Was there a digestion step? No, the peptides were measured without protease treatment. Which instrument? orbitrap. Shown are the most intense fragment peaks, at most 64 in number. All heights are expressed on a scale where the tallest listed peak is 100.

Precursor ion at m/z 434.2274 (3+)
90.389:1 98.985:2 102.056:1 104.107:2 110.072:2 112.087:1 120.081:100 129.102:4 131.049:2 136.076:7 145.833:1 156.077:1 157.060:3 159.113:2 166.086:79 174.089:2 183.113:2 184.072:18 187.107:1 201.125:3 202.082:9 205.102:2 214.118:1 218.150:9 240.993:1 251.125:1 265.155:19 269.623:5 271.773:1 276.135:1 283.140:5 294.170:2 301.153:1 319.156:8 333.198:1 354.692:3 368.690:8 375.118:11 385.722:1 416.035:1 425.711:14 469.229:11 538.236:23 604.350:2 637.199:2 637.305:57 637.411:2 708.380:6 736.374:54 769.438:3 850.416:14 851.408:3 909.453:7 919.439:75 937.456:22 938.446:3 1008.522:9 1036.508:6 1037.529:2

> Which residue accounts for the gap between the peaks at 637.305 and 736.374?
The difference is 99.069, which corresponds to valine (V), residue mass 99.068.

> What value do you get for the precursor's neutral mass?
1299.660 Da; that is (m/z − 1.00728) times 3.

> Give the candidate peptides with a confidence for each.
RHEDVVNSVVF, confident

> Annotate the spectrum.
- 102.056: immonium E
- 110.072: immonium H
- 112.087: immonium R-NH3
- 120.081: immonium F
- 159.113: int SV-CO
- 166.086: y1
- 174.089: int NS-CO
- 184.072: int NS-H2O
- 187.107: int SV
- 202.082: int NS
- 214.118: int VN
- 265.155: y2
- 269.623: b4++
- 283.140: int VNS-H2O
- 294.170: b2
- 301.153: int VNS
- 319.156: b5++
- 368.690: b6++
- 425.711: b7++
- 469.229: b8++
- 538.236: b4
- 637.305: b5
- 708.380: a6
- 736.374: b6
- 850.416: b7
- 909.453: a8
- 919.439: b8-H2O
- 937.456: b8
- 1008.522: a9
- 1036.508: b9

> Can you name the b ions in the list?
b2, b4, b5, b6, b7, b8 and b9.

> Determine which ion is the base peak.
m/z 120.081 is identified as immonium F, representing the immonium ion of phenylalanine.

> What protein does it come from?
F-box/WD repeat-containing protein 5 (FBXW5, Q969U6), residues 508 to 518.

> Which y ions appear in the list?
y1 and y2.